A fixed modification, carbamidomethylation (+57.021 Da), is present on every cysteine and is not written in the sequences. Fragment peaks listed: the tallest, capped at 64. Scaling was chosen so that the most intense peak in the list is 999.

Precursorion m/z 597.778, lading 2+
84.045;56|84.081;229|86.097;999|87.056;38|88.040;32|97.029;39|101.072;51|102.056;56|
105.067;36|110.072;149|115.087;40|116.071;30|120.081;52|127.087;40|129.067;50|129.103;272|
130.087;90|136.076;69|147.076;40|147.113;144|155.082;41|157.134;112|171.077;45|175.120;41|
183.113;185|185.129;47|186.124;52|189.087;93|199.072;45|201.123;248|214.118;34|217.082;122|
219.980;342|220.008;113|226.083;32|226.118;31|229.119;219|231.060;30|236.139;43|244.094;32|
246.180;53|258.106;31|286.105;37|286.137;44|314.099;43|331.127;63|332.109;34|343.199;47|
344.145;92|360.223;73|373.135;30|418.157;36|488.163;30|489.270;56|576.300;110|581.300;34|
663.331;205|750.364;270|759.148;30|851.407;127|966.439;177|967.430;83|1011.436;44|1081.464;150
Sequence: LDDTSSSENVK, near certain
Mods: none | Formula: C47H79N13O23 | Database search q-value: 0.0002 | Taxon: Plasmodium falciparum | Precursor neutral mass: 1193.541 Da | Stretches of unproven order: none
Labelled peaks:
m/z 86.097: immonium L/I
m/z 129.103: y1-H2O
m/z 750.364: y7
m/z 201.123: a2
m/z 84.081: immonium K-NH3
m/z 229.119: b2
m/z 663.331: y6
m/z 966.439: y9
m/z 1081.464: y10
m/z 147.113: y1
m/z 851.407: y8
m/z 217.082: internal DT
m/z 576.300: y5
m/z 189.087: internal TS
m/z 344.145: b3
m/z 130.087: y1-NH3
m/z 360.223: y3
m/z 331.127: internal SEN
m/z 102.056: immonium E
m/z 84.045: immonium E-H2O
m/z 489.270: y4
m/z 246.180: y2
m/z 186.124: internal NV-CO
m/z 343.199: y3-NH3
m/z 199.072: internal DT-H2O
m/z 171.077: internal TS-H2O
m/z 314.099: internal DDT-H2O
m/z 87.056: immonium N
m/z 418.157: internal SSEN
m/z 214.118: internal NV
m/z 332.109: internal DDT
m/z 226.083: internal EN-H2O
m/z 244.094: internal EN
m/z 88.040: immonium D
m/z 231.060: internal DD

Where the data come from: The specimen is from Plasmodium falciparum 3D7. Cleaved with trypsin. Spectra were recorded on Q Exactive HF using HCD fragmentation.